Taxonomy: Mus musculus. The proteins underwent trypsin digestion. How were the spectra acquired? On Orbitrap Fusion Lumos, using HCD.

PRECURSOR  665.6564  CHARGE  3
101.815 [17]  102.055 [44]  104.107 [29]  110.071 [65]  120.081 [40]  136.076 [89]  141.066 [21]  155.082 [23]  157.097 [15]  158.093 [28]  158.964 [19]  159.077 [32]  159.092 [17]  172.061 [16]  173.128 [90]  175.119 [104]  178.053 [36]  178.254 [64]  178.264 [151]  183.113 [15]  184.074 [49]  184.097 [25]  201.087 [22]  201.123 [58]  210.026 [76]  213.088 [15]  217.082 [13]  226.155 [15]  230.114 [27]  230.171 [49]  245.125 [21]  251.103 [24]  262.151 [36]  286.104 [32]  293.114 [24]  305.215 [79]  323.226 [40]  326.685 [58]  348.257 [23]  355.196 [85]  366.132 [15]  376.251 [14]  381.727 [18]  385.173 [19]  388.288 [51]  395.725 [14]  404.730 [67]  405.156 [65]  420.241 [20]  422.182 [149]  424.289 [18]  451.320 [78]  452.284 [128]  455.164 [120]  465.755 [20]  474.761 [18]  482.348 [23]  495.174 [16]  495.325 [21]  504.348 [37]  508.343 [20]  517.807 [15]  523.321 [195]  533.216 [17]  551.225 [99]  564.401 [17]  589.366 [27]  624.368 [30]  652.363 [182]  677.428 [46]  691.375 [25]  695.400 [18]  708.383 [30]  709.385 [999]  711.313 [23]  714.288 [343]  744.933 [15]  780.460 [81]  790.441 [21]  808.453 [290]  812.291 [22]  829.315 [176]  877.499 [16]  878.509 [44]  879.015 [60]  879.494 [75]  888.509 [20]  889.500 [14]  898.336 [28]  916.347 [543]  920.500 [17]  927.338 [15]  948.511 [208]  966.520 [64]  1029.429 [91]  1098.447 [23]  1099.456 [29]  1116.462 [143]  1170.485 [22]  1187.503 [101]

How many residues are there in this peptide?
15 amino acid residues.

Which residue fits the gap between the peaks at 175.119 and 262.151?
Measured gap 87.032 versus residue mass 87.032: a match to serine (S).

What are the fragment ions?
175.12 -> y_1; 262.15 -> y_2; 422.18 -> y_3; 551.23 -> y_4; 714.29 -> y_5; 829.32 -> y_6; 916.35 -> y_7; 1029.43 -> y_8; 1116.46 -> y_9; 1187.50 -> y_10; 452.28 -> b_1; 523.32 -> b_2; 652.36 -> b_3; 709.39 -> b_4; 808.45 -> b_5; 879.49 -> b_6; 966.52 -> b_7; 158.09 -> y_1-NH3; 245.13 -> y_2-NH3; 405.16 -> y_3-NH3; 533.22 -> y_4-H2O; 812.29 -> y_6-NH3; 898.34 -> y_7-H2O; 1098.45 -> y_9-H2O; 1170.49 -> y_10-NH3; 691.38 -> b_4-H2O; 790.44 -> b_5-H2O; 948.51 -> b_7-H2O; 424.29 -> a_1; 495.33 -> a_2; 624.37 -> a_3; 780.46 -> a_5; 141.07 -> int AS-H2O; 157.10 -> int GV; 159.08 -> int AS; 173.13 -> int SL-CO; 183.11 -> int SL-H2O; 201.09 -> int AE; 201.12 -> int SL; 293.11 -> int YE; 366.13 -> int SDY; 495.17 -> int SDYE; 102.06 -> imm. E; 120.08 -> imm. F; 136.08 -> imm. Y; 305.22 -> tag ion; 1099.46 -> y_9-H2O M+1

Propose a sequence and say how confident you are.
{"[TMTpro]-FAEGVASLSDYEC[Carbamidomethyl]SR": 0.99}

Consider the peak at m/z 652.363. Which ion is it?
m/z 652.363: b_3, the first 3 residues (FAE), charge 1+.

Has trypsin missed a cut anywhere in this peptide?
Zero missed sites.